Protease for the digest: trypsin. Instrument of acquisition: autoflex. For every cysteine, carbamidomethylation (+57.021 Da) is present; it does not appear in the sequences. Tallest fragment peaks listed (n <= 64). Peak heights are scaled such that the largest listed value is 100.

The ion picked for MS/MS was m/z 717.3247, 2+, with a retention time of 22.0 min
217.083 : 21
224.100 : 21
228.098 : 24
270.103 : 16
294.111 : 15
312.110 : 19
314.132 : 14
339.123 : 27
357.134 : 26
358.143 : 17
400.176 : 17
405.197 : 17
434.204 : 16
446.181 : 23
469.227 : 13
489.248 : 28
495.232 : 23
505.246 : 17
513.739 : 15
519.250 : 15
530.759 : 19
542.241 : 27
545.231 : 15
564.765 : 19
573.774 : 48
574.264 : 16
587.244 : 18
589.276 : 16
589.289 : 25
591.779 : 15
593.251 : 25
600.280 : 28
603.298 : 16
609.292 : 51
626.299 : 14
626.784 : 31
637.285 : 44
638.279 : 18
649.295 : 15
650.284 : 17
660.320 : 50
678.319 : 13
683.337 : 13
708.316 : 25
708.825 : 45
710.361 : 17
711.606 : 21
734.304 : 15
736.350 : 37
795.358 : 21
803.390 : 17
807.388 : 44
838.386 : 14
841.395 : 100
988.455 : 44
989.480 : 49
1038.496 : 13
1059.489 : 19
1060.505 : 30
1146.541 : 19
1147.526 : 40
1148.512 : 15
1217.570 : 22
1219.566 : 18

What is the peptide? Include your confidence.
1) SEASAFGASHHVAY (confident)

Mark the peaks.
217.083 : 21 b2
224.100 : 21 none
228.098 : 24 none
270.103 : 16 b3-18
294.111 : 15 none
312.110 : 19 none
314.132 : 14 none
339.123 : 27 none
357.134 : 26 b4-18
358.143 : 17 none
400.176 : 17 none
405.197 : 17 none
434.204 : 16 none
446.181 : 23 b5
469.227 : 13 none
489.248 : 28 y4
495.232 : 23 none
505.246 : 17 none
513.739 : 15 none
519.250 : 15 none
530.759 : 19 none
542.241 : 27 none
545.231 : 15 none
564.765 : 19 y11-18^2+
573.774 : 48 y11^2+
574.264 : 16 none
587.244 : 18 none
589.276 : 16 none
589.289 : 25 none
591.779 : 15 none
593.251 : 25 b6
600.280 : 28 y12-18^2+
603.298 : 16 none
609.292 : 51 y12^2+
626.299 : 14 y5
626.784 : 31 b13^2+
637.285 : 44 none
638.279 : 18 none
649.295 : 15 none
650.284 : 17 b7
660.320 : 50 none
678.319 : 13 none
683.337 : 13 none
708.316 : 25 p-18^2+
708.825 : 45 p-17^2+
710.361 : 17 none
711.606 : 21 none
734.304 : 15 none
736.350 : 37 none
795.358 : 21 none
803.390 : 17 none
807.388 : 44 none
838.386 : 14 none
841.395 : 100 y8
988.455 : 44 y9
989.480 : 49 none
1038.496 : 13 none
1059.489 : 19 y10
1060.505 : 30 none
1146.541 : 19 y11
1147.526 : 40 none
1148.512 : 15 none
1217.570 : 22 y12
1219.566 : 18 none

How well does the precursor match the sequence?
m/z calculated: 717.3258. Resulting error: -1.6 ppm.